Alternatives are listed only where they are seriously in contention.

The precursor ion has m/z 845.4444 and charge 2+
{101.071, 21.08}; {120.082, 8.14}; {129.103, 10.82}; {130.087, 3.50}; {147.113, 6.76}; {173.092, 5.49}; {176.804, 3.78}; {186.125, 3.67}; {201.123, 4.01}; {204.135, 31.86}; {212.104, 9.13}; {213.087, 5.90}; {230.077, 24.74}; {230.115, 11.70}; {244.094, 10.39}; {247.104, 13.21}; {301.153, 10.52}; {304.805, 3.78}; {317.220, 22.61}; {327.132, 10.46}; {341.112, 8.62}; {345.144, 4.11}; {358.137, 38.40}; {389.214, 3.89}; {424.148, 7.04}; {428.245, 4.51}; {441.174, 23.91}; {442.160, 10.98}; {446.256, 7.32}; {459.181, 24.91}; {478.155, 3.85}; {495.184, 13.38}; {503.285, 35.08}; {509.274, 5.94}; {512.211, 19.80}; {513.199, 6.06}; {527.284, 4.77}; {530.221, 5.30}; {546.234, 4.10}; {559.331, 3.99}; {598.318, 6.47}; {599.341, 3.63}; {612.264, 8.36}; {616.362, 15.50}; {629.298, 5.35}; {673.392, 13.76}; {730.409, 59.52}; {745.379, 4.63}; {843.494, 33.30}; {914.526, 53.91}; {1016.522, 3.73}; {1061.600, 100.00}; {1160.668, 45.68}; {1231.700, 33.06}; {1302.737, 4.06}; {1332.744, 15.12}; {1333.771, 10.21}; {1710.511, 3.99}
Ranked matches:
1) NDQTAVFALGGLGEIGK, 99%
Monoisotopic mass: 1688.8733 Da | Matched intensity: 86% | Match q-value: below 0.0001 | Precursor neutral mass: 1688.874 Da | Residues the ladder does not order: N1-D2
Labelled peaks: 101.071 (immonium Q) | 120.082 (immonium F) | 129.103 (y1-H2O) | 130.087 (y1-NH3) | 147.113 (y1) | 173.092 (internal TA) | 186.125 (y2-H2O) | 204.135 (y2) | 212.104 (internal QT-H2O) | 230.077 (b2) | 230.115 (internal QT) | 244.094 (internal DQ) | 301.153 (internal QTA) | 317.220 (y3) | 341.112 (b3-NH3) | 358.137 (b3) | 428.245 (y4-H2O) | 441.174 (b4-H2O) | 442.160 (b4-NH3) | 446.256 (y4) | 459.181 (b4) | 503.285 (y5) | 512.211 (b5-H2O) | 513.199 (b5-NH3) | 530.221 (b5) | 599.341 (y6-NH3) | 612.264 (b6-NH3) | 616.362 (y6) | 629.298 (b6) | 673.392 (y7) | 730.409 (y8) | 843.494 (y9) | 914.526 (y10) | 1061.600 (y11) | 1160.668 (y12) | 1231.700 (y13) | 1332.744 (y14)

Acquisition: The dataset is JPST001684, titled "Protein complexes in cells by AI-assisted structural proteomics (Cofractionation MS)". The biological material was derived from Bacillus subtilis subsp. subtilis str. 168. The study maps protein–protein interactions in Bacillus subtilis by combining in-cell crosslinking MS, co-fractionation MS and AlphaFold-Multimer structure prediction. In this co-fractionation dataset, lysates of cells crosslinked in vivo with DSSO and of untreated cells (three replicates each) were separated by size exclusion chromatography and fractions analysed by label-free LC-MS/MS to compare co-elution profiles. Sample conditions: strain: 168. The proteins underwent trypsin digestion. Acquisition was done on Q Exactive.